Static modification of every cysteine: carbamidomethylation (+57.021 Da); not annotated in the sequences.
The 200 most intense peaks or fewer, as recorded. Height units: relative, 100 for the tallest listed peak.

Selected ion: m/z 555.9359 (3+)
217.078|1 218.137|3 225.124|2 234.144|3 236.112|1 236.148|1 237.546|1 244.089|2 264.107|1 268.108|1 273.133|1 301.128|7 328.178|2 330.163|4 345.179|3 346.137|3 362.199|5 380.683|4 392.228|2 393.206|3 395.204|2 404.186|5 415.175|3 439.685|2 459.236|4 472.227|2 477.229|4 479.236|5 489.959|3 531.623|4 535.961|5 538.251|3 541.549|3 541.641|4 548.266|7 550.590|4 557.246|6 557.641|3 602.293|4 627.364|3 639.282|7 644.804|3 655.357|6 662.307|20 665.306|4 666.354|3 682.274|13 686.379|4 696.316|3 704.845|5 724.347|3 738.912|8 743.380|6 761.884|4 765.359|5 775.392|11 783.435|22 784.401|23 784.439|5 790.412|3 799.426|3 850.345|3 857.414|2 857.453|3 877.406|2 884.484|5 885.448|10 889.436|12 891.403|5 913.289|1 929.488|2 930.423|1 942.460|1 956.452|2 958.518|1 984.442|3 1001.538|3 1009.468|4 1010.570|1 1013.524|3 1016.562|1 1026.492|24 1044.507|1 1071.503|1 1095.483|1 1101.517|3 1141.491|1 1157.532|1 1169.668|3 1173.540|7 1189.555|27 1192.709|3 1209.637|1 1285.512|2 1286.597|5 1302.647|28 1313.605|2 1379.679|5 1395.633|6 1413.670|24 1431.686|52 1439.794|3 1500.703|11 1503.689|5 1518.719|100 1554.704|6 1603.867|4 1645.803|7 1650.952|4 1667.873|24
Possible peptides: {"FSEIYHNINADQSK": "almost certain, 99%"}
Theoretical neutral mass: 1664.7794 Da
Mass error: +3.9 ppm
Protein match: Aryl hydrocarbon receptor nuclear translocator (ARNT, P27540)
Fragment matches:
mz,ion
234.144,y2
273.133,int. YH-CO
301.128,int. YH
330.163,int. SEI
345.179,y3-NH3
346.137,b3-H2O
362.199,y3
477.229,b4
479.236,int. HNIN
548.266,y5
662.307,y6
775.392,y7
889.436,y8
891.403,b7
1009.468,y9-NH3
1026.492,y9
1101.517,b9-NH3
1189.555,b10
1286.597,b11-H2O
1302.647,y11
1413.670,y12-H2O
1431.686,y12
1500.703,y13-H2O
1518.719,y13

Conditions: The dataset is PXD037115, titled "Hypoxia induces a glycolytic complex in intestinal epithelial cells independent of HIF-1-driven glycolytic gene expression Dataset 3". Sample from Homo sapiens. Sample details: strain: Caco-2; material: cells. enzyme=trypsin. Data were collected on Q Exactive. Charge deconvolution was applied to those fragments whose charge was readable.